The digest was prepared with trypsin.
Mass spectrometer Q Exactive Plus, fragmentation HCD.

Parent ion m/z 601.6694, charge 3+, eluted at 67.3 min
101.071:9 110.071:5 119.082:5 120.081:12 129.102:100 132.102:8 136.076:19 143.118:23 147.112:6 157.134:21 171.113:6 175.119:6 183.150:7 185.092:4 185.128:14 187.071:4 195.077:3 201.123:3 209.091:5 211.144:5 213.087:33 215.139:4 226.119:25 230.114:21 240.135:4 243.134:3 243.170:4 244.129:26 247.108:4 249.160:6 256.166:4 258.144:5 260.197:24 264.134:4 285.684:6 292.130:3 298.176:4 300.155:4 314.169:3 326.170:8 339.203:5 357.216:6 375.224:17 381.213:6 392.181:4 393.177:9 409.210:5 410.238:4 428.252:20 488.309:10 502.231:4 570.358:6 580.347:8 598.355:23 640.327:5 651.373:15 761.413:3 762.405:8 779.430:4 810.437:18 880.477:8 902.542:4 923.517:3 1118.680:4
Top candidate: no confident match